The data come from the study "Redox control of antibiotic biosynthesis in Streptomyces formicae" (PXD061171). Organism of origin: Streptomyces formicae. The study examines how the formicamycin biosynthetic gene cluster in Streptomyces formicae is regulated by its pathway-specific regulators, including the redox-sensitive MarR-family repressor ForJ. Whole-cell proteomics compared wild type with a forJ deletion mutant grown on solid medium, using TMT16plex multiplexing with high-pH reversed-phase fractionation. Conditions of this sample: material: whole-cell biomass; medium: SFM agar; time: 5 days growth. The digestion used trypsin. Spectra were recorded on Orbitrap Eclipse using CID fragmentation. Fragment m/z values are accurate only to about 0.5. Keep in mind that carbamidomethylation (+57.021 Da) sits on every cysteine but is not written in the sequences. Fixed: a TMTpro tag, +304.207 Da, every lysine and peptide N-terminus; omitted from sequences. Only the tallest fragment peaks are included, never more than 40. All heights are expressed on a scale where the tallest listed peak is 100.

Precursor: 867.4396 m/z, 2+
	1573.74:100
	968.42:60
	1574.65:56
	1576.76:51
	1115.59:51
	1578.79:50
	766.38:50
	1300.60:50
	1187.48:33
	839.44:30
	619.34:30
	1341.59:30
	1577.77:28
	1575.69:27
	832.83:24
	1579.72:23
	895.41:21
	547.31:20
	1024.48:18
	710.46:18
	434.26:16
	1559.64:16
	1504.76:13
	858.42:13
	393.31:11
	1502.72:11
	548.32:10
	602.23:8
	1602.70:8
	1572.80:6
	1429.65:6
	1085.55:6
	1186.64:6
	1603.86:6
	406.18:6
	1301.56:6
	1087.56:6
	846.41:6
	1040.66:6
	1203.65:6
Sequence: ELYEEFPEFAR (99%)
Mods: only the fixed ones
Molecular formula: C75[13C]7H117N15[15N]2O24
Calculated monoisotopic mass: 1732.8633 Da
Matched intensity: 53%
Source protein: Malonyl CoA-acyl carrier protein transacylase (KY5_7338, A0A291QLG2)
Protein positions: 592-602
Taxon: Streptomyces formicae
Neutral mass: 1732.865 Da
Explained peaks: y3 393.31, a1 406.18, b1 434.26, b2 547.31, b2 iso1 548.32, y5-NH3 602.23, y5 619.34, b3 710.46, y6 766.38, b4 839.44, precursor-H2O++ 858.42, y7 895.41, b5 968.42, y8 1024.48, a6 1087.56, b6 1115.59, y9 1187.48, y10 1300.60, y10 iso1 1301.56, b8 1341.59, b10 1559.64